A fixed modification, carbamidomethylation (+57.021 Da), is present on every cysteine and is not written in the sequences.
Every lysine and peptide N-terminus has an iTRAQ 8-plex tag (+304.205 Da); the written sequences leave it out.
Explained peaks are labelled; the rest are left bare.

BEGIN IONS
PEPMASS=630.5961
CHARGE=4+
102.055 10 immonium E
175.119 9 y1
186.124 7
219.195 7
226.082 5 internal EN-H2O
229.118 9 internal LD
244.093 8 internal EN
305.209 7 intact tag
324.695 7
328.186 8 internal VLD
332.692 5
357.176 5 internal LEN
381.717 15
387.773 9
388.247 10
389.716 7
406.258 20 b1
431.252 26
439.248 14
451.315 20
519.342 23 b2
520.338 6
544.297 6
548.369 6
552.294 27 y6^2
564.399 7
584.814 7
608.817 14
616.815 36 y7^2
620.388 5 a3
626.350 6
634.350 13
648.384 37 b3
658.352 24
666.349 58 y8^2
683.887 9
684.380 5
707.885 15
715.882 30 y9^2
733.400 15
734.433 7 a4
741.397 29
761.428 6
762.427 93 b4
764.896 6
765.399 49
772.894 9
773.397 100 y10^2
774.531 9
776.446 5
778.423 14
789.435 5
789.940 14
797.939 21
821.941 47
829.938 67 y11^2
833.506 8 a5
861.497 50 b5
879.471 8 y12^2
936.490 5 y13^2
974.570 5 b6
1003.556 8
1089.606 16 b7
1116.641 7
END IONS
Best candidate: TLENVLDVVEGM[Dioxidation]KFER [fairly high]
Error: -0.4 ppm | Matched intensity: 57% | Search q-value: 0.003 | Source protein: Mitochondria-targeted chaperonin (CPN60_1, B7FQ72) | Protein positions: 206-221 | Protein's organism: Phaeodactylum tricornutum | Stretches of unproven order: G11-E15

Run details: organism=Phaeodactylum tricornutum. Conditions of this sample: material: cells. Peptides were generated by digestion with trypsin. Measurements were performed with LTQ Orbitrap Velos as the instrument.